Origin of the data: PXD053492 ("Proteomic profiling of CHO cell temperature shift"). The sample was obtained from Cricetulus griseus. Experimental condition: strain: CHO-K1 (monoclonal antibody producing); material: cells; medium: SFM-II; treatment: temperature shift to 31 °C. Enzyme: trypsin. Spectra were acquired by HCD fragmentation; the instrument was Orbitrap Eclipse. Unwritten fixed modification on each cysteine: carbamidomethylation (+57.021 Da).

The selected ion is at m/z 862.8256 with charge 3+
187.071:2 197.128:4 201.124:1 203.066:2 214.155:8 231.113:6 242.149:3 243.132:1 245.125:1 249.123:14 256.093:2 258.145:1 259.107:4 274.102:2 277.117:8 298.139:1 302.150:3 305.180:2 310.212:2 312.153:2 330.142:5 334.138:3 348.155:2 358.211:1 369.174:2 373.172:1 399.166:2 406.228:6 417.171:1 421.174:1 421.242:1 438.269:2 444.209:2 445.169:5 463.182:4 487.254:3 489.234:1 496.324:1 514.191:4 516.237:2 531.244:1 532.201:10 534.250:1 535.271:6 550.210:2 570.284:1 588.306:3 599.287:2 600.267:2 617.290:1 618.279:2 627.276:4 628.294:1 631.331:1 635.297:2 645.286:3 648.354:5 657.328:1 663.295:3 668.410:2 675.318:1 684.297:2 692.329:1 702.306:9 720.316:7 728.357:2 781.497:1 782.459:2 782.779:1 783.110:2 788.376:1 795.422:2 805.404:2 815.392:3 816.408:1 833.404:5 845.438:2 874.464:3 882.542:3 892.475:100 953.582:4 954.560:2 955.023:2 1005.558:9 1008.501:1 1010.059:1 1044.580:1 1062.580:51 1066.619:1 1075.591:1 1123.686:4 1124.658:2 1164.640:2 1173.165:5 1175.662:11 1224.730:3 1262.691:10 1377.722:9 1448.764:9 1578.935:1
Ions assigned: a2 = 214.155 | b2 = 242.149 | b4-NH3 = 421.242 | b4 = 438.269 | y4 = 496.324 | y6 = 668.410 | y7 = 781.497 | y8 = 882.542 | y9 = 953.582 | y20-NH3²⁺ = 1010.059 | y11 = 1123.686 | y23-NH3²⁺ = 1164.640 | y23²⁺ = 1173.165 | y12 = 1224.730 | y16 = 1578.935
Leading candidate: QIPVLQTNNGPSLTGLATIATHLVK, probability 90%
Mods: none
Calculated monoisotopic mass: 2585.4541 Da
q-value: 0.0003
Precursor neutral mass: 2585.455 Da
Further peaks fit a co-eluting peptide: EFADSLGIPFLETSAK (2+), giving b2 = 277.117 | b3 = 348.155 | y4 = 406.228 | b4 = 463.182 | y5 = 535.271 | y6 = 648.354 | b6 = 663.295 | b7 = 720.316 | y7 = 795.422 | b8 = 833.404 | y8 = 892.475 | y9 = 1005.558 | y10 = 1062.580 | y11 = 1175.662 | y13 = 1377.722 | y14 = 1448.764